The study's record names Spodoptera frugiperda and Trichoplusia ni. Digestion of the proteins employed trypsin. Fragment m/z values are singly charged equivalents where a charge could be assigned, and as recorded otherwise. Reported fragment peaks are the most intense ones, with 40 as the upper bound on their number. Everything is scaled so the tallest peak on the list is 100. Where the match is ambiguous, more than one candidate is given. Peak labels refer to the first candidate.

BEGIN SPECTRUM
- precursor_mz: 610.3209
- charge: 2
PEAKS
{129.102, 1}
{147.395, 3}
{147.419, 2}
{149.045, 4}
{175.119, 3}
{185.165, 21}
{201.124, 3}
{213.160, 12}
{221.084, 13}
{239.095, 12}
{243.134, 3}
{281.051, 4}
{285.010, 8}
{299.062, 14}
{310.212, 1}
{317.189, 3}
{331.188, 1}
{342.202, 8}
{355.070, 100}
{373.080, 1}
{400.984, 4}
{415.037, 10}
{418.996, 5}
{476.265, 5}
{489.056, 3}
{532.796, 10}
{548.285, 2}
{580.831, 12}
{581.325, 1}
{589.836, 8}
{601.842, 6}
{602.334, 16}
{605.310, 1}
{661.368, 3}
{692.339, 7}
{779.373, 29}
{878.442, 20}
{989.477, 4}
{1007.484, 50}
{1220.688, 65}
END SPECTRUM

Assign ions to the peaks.
175.119 y1
476.265 y4
605.310 y5
692.339 y6
779.373 y7
878.442 y8
1007.484 y9
213.160 b2
342.202 b3
989.477 y9-H2O
185.165 a2

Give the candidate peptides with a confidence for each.
VIEVSSEGMLR
P(correct): 99%